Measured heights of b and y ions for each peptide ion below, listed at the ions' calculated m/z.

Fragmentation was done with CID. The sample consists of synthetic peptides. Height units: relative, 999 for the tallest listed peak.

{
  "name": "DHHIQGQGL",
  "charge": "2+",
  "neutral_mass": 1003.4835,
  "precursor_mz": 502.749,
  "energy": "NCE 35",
  "mz": [189.123,252.122,253.093,316.151,317.182,344.662,374.203,390.152,408.691,437.202,445.236,502.262,503.236,615.346,631.295,688.316,752.405,816.375,873.396,889.464],
  "h": [102,5,111,21,45,39,199,186,999,744,260,3,8,76,660,82,78,304,73,6],
  "assignment": ["y2","b4^2","b2","b5^2","y3","b6^2","y4","b3","b7^2","b8^2","y8^2","y5","b4","y6","b5","b6","y7","b7","b8","y8"]
}

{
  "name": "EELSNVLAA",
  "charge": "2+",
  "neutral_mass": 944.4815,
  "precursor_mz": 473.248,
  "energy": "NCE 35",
  "mz": [161.092,259.092,274.176,372.177,373.245,487.287,573.251,574.320,672.320,687.404,785.404,816.446,856.441],
  "h": [522,22,384,145,42,9,27,54,257,33,999,15,279],
  "assignment": ["y2","b2","y3","b3","y4","y5","b5","y6","b6","y7","b7","y8","b8"]
}

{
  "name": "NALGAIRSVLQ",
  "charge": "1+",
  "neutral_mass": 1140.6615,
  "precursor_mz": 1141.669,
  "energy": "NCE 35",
  "mz": [356.193,427.230,446.261,540.314,602.362,696.415,715.446,783.447,786.483,843.505,882.516,956.589,995.600,1027.626],
  "h": [2,36,3,36,40,205,38,99,25,67,151,103,999,79],
  "assignment": ["b4","b5","y4","b6","y5","b7","y6","b8","y7","y8","b9","y9","b10","y10"]
}

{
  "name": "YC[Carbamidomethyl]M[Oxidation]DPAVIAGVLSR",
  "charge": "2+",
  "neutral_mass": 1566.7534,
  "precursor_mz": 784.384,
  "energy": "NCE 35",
  "mz": [262.151,324.101,358.227,375.235,443.279,471.137,474.303,491.806,531.325,549.319,586.164,602.362,622.837,683.216,715.446,754.253,814.515,853.322,885.552,966.406,982.604,1037.443,1094.464,1097.631,1193.533,1244.667,1306.617,1393.649],
  "h": [61,213,8,325,10,66,73,16,384,20,491,736,35,22,999,179,173,674,52,481,989,227,65,359,347,419,105,66],
  "assignment": ["y2","b2","y7^2","y3","y9^2","b3","y4","y10^2","y5","y11^2","b4","y6","y12^2","b5","y7","b6","y8","b7","y9","b8","y10","b9","b10","y11","b11","y12","b12","b13"]
}

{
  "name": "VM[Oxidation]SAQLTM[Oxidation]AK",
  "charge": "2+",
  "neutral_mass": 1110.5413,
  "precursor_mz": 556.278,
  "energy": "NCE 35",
  "mz": [218.150,247.111,290.162,334.143,365.185,389.710,405.180,433.226,466.233,506.744,533.239,579.317,646.323,707.376,747.371,778.413,865.445,894.406,965.443,1012.480],
  "h": [22,182,1,63,79,1,58,6,192,184,81,130,81,207,27,125,999,33,36,9],
  "assignment": ["y2","b2","y5^2","b3","y3","y7^2","b4","y8^2","y4","y9^2","b5","y5","b6","y6","b7","y7","y8","b8","b9","y9"]
}

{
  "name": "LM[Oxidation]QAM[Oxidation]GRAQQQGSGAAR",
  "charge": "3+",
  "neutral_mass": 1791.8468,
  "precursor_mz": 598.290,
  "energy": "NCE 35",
  "mz": [175.119,187.611,231.127,246.156,261.127,317.193,323.667,374.215,387.696,389.185,410.694,446.212,451.726,460.222,461.247,510.242,518.268,565.295,574.271,593.805,607.258,638.300,646.327,664.279,667.323,702.842,710.327,738.838,766.871,774.356,774.385,809.875,820.380,840.389,891.418,902.444,973.481,1019.476,1147.535],
  "h": [4,1,5,10,83,6,9,34,5,33,29,15,19,41,44,73,159,44,86,32,16,74,70,7,200,172,22,7,999,60,60,17,12,26,8,13,8,12,3],
  "assignment": ["y1","y4^2","y5^2","y2","b2","y3","y7^2","y4","y8^2","b3","b7^2","b8^2","y9^2","b4","y5","b9^2","y6","y11^2","b10^2","y12^2","b5","b11^2","y7","b6","y13^2","y14^2","b13^2","b14^2","y15^2","b15^2","y8","b16^2","b7","y16^2","b8","y9","y10","b9","b10"]
}

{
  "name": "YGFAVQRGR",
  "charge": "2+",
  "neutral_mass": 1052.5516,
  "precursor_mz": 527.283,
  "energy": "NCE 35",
  "mz": [175.119,221.092,232.140,258.654,308.188,343.706,368.160,388.242,417.241,439.198,440.227,445.751,516.300,538.266,615.369,666.325,686.406,822.426,833.474,879.447,890.495],
  "h": [276,590,469,54,174,331,999,192,879,668,214,859,398,162,322,71,347,421,81,593,78],
  "assignment": ["y1","b2","y2","y4^2","y5^2","y6^2","b3","y3","y7^2","b4","b8^2","y8^2","y4","b5","y5","b6","y6","b7","y7","b8","y8"]
}

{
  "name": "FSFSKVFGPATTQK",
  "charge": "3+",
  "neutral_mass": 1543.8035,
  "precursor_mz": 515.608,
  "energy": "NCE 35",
  "mz": [147.113,235.108,239.137,275.171,299.155,323.182,348.689,351.693,376.219,382.176,422.224,425.227,450.734,469.208,474.761,477.267,499.261,534.779,538.809,548.304,582.325,585.303,597.303,645.357,655.859,696.372,699.375,702.378,843.440,849.446,900.461,948.515,1068.551,1076.610,1169.599],
  "h": [2,260,2,2,2,133,9,80,19,9,30,52,48,23,13,76,34,9,51,37,408,14,11,83,999,29,353,70,44,24,68,14,1,1,1],
  "assignment": ["y1","b2","y4^2","y2","b5^2","y6^2","b6^2","y7^2","y3","b3","b7^2","y8^2","b8^2","b4","y9^2","y4","b9^2","b10^2","y10^2","y5","y11^2","b11^2","b5","y6","y12^2","b6","y13^2","y7","b7","y8","b8","y9","b10","y10","b11"]
}

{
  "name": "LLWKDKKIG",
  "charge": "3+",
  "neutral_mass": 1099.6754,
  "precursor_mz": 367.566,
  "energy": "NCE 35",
  "mz": [159.113,189.123,223.160,227.175,271.178,280.674,317.218,328.692,344.721,392.739,413.255,437.761,445.313,456.787,494.303,513.329,541.350,560.340,656.377,688.435,784.472],
  "h": [7,8,29,108,1,9,8,3,17,3,2,999,15,15,532,7,1,18,14,10,1],
  "assignment": ["y3^2","y2","y4^2","b2","b4^2","y5^2","y3","b5^2","y6^2","b6^2","b3","y7^2","y4","b7^2","y8^2","b8^2","b4","y5","b5","y6","b6"]
}

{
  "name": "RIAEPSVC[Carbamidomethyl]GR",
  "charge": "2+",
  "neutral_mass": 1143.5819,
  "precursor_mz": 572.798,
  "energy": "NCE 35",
  "mz": [175.119,232.140,270.192,284.166,327.682,338.166,341.230,377.216,392.171,402.687,438.206,457.232,470.272,485.742,491.239,494.748,567.325,578.271,654.357,675.324,753.425,804.367,875.404,913.456,970.477,988.488],
  "h": [32,24,21,10,4,11,105,5,27,2,4,17,699,5,33,9,5,6,61,999,215,54,210,79,85,290],
  "assignment": ["y1","y2","b2","b5^2","b6^2","y6^2","b3","b7^2","y3","y7^2","y8^2","b8^2","b4","b9^2","y4","y9^2","b5","y5","b6","y6","b7","y7","y8","b8","b9","y9"]
}